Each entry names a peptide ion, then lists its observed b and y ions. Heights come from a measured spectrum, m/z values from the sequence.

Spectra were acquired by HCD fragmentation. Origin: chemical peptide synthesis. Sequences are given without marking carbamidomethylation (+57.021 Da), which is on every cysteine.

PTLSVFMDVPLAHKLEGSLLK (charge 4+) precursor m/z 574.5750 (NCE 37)
(653.3981,100) [y12++]
(147.1128,26) [y1+]
(548.3297,24) [y10++]
(645.3607,24) [b6+]
(887.5560,22) [y8+]
(891.4280,20) [b8+]
(512.8111,20) [y9++]
(646.3770,19) [y6+]
(260.1969,18) [y2+]
(399.2238,18) [b4+]
(759.4611,17) [y7+]
(498.2922,16) [b5+]
(1024.6150,14) [y9+]
(604.8717,14) [y11++]
(199.1077,13) [b2+]
(435.9345,12) [y12+++]
(1095.6521,11) [y10+]
(312.1918,11) [b3+]
(702.9323,9) [y13++]
(517.3344,7) [y5+]
(1305.7889,7) [y12+]
(187.1441,6) [y3++]

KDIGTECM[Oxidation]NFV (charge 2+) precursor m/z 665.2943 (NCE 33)
(357.2133,100) [b3+]
(265.1547,87) [y2+]
(244.1292,68) [b2+]
(1065.4340,63) [b9+]
(644.3250,59) [b6+]
(515.2824,50) [b5+]
(804.3557,42) [b7+]
(606.7548,32) [b10++]
(951.3911,31) [b8+]
(118.0863,28) [y1+]
(414.2347,25) [b4+]
(533.2206,15) [b9++]
(402.6815,13) [b7++]
(476.1992,13) [b8++]
(686.2637,6) [y5+]
(526.2330,5) [y4+]
(379.1976,5) [y3+]
(322.6661,3) [b6++]
(1212.5023,3) [b10+]
(258.1448,1) [b5++]

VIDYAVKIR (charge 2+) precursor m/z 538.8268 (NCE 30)
(864.4938,100) [y7+]
(749.4669,26) [y6+]
(586.4035,24) [y5+]
(489.2926,21) [y8++]
(432.7505,20) [y7++]
(213.1598,18) [b2+]
(328.1867,15) [b3+]
(515.3664,14) [y4+]
(175.1190,13) [y1+]
(375.2371,11) [y6++]
(416.2980,10) [y3+]
(977.5778,8) [y8+]
(288.2030,6) [y2+]
(562.2871,2) [b5+]
(293.7054,2) [y5++]
(661.3555,2) [b6+]
(491.2500,1) [b4+]

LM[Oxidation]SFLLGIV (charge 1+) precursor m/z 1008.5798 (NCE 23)
(891.5009,100) [b8+]
(721.3953,47) [b6+]
(778.4167,43) [b7+]
(608.3112,34) [b5+]
(495.2272,12) [b4+]
(748.4603,7) [y7+]

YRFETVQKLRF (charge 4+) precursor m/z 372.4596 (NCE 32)
(691.4250,100) [y5+]
(166.0863,82) [y1+]
(563.3664,77) [y4+]
(320.1717,76) [b2+]
(435.2714,59) [y3+]
(322.1874,52) [y2+]

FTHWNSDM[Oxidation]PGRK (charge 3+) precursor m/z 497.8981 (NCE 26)
(457.2881,100) [y4+]
(622.2855,53) [y10++]
(553.7560,42) [y9++]
(302.6654,34) [y5++]
(888.3635,33) [b7+]
(444.6854,27) [b7++]
(229.1477,25) [y4++]
(386.1823,16) [b3+]
(604.3235,16) [y5+]
(672.8093,14) [y11++]
(460.7164,12) [y8++]
(249.1234,11) [b2+]
(403.6949,8) [y7++]
(360.2354,7) [y3+]
(686.3045,7) [b5+]
(518.2031,7) [b8++]
(147.1128,7) [y1+]
(572.2616,6) [b4+]
(773.3365,5) [b6+]
(387.1719,5) [b6++]
(719.3505,5) [y6+]
(806.3825,4) [y7+]
(360.1789,4) [y6++]
(920.4254,4) [y8+]
(1035.3989,3) [b8+]
(343.6559,3) [b5++]
(1106.5048,1) [y9+]

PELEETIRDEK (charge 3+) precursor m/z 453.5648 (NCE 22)
(542.2695,100) [b9++]
(566.7958,37) [y9++]
(276.1554,35) [y2+]
(631.3171,25) [y10++]
(227.1026,14) [b2+]
(606.7908,9) [b10++]
(147.1128,5) [y1+]
(510.2538,4) [y8++]
(381.2112,4) [y6++]
(445.7325,3) [y7++]
(340.1867,2) [b3+]
(469.2293,2) [b4+]
(484.7560,2) [b8++]
(598.2719,1) [b5+]
(547.2834,1) [y4+]